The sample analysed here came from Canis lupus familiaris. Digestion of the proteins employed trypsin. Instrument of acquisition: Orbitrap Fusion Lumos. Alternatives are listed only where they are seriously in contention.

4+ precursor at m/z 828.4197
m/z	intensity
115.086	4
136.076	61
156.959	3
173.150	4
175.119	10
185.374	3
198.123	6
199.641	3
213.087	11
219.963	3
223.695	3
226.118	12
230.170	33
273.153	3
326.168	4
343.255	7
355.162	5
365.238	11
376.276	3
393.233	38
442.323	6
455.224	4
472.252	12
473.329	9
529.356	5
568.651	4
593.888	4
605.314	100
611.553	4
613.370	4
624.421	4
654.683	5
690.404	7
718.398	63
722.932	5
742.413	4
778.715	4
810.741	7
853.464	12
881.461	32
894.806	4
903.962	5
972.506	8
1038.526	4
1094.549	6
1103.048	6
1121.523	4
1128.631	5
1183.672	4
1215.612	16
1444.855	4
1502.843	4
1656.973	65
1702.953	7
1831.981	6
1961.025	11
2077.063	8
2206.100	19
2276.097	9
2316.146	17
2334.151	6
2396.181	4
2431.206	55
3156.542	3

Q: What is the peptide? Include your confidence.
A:
* [TMT6plex]-YPDLYPQEDEEEEEEK[TMT6plex]K[TMT6plex]PAER | high

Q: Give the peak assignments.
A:
136.076,Y immonium
175.119,y1
198.123,PQ-CO internal
213.087,PD internal
226.118,PQ internal
230.170,whole tag
355.162,PQE internal
365.238,a1
393.233,b1
455.224,y4-NH3
472.252,y4
593.888,y6^2+
605.314,b3
690.404,a4
718.398,b4
722.932,y8^2+
810.741,y16^3+
853.464,a5
881.461,b5
972.506,y12-NH3^2+
1038.526,y13^2+
1103.048,y14^2+
1215.612,y16^2+
1444.855,y8
1702.953,y10
1831.981,y11
1961.025,y12
2316.146,y15-NH3

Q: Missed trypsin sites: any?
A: The enzyme failed to cut after K16, giving a count of 1.

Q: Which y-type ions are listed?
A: y1, y4, y6, y8, y10, y11, y12, y13, y14 and y16.

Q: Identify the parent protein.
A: Mitochondrial intermembrane space import and assembly protein 40 (CHCHD4, A0A8I3PQ42), residues 104 to 124 (other genes whose proteins hold it: 1).